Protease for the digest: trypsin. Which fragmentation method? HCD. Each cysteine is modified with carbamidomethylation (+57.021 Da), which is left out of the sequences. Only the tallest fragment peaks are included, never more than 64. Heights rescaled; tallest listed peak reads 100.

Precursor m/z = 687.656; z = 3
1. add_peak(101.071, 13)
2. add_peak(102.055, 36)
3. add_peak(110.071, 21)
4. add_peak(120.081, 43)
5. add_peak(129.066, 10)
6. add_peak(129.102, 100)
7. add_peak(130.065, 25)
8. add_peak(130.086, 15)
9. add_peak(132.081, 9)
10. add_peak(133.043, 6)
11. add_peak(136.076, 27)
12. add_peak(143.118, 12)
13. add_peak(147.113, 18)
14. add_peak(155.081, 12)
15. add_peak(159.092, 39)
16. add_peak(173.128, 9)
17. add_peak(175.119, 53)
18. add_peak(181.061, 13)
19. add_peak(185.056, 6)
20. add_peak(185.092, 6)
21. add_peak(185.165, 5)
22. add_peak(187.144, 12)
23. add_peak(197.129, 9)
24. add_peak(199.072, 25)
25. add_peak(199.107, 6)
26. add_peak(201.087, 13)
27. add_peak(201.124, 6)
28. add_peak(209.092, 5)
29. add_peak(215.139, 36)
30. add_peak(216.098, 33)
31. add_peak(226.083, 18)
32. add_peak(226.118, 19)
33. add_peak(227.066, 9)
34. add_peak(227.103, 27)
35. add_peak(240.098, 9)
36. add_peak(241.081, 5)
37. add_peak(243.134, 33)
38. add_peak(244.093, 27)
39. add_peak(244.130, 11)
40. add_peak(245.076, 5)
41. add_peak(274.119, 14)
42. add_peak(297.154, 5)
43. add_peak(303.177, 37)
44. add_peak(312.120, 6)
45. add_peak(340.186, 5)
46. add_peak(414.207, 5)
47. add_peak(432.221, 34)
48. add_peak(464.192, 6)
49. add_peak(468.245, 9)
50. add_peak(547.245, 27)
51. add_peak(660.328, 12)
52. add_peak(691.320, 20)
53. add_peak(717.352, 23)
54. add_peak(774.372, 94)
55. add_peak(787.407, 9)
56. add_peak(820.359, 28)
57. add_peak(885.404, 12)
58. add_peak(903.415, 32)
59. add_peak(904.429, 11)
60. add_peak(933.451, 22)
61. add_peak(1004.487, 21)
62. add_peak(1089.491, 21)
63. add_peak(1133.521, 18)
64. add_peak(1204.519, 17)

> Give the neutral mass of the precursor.
(m/z − 1.00728) × 3 = 2059.946 Da.

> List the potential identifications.
NEEDKLKDWEGGLDEQR
Match confidence: near certain

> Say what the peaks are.
- imm(Q), 101.071
- imm(E), 102.055
- imm(W), 159.092
- y(1), 175.119
- a(2), 216.098
- b(2)-18, 226.083
- b(2)-17, 227.066
- b(2), 244.093
- y(2), 303.177
- y(3)-18, 414.207
- y(3), 432.221
- y(4), 547.245
- y(5), 660.328
- y(6), 717.352
- y(7), 774.372
- y(13)^2+, 787.407
- y(8)-18, 885.404
- y(8), 903.415
- y(9), 1089.491
- y(10), 1204.519
Looks chimeric with: LEEALENLCER, charge 2, m/z 688.33; its peaks: b(2) 243.134, y(3) 464.192, y(5) 691.320, y(6) 820.359, y(7) 933.451, y(8) 1004.487, y(9) 1133.521